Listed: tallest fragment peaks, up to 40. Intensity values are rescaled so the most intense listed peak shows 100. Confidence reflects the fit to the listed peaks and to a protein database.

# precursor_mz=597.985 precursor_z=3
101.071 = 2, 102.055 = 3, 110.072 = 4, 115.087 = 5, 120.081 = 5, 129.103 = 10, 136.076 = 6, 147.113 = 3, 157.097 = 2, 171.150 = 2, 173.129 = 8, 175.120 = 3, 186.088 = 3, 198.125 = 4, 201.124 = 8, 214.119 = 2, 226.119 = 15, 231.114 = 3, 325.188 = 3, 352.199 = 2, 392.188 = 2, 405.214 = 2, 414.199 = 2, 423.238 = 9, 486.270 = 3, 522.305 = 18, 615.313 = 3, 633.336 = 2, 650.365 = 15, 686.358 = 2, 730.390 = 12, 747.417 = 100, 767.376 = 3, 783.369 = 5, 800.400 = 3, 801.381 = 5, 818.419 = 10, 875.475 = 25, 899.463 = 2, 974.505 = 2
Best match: EFKVEANVGAPQVAYR(+14.02)
Posterior probability: 70%
Not ruled out: none of these [30%]
Peak identities:
101.07  immonium Q
102.06  a1
120.08  immonium F
129.10  internal VG-CO
136.08  immonium Y
157.10  internal VG
186.09  internal AN
198.13  internal PQ-CO
214.12  internal NV
226.12  internal PQ
325.19  internal PQV
352.20  y2
405.21  b3
414.20  internal VEAN
423.24  y3
486.27  b4-H2O
522.31  y4
615.31  b5-H2O
650.37  y5
686.36  b6-H2O
730.39  y6-NH3
747.42  y6
800.40  b7-H2O
801.38  b7-NH3
875.48  y8
899.46  b8-H2O
974.51  b9

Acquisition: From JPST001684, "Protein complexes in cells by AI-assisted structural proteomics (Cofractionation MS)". Sample: Bacillus subtilis subsp. subtilis str. 168. B. subtilis 168 cells crosslinked in cell with DSSO or untreated, lysed, native size-exclusion co-fractionation, trypsin digestion, C18 cleanup; label-free LC-MS/MS on Q Exactive HF with Ultimate 3000, 90 min gradient; MaxQuant peak lists. Recorded for this sample: strain: 168. The proteins had been digested by trypsin.